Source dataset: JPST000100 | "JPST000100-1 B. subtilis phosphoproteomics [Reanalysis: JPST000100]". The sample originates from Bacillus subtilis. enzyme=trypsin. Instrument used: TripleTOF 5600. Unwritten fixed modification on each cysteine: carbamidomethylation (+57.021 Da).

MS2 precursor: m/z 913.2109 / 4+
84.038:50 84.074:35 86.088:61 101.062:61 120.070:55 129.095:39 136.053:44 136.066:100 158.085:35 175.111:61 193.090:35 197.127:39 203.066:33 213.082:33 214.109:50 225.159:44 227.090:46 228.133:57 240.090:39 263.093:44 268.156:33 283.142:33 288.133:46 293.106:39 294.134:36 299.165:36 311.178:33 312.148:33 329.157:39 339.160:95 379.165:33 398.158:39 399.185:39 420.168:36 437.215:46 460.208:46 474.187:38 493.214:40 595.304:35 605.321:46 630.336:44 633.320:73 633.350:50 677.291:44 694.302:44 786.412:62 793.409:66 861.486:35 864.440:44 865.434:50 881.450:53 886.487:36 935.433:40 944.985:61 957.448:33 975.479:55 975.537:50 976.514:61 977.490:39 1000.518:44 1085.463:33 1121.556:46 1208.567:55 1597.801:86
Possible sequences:
1) RLAYEINDFRDGFYQIVNVQSDAAAVQEFDR, 60%
Measured neutral mass: 3648.814 Da
Peak identities: 437.215 (y3) | 633.350 (b5) | 677.291 (y5-NH3) | 694.302 (y5) | 864.440 (y7) | 881.450 (y16^2+) | 975.479 (b8) | 1208.567 (y11) | 1597.801 (b13)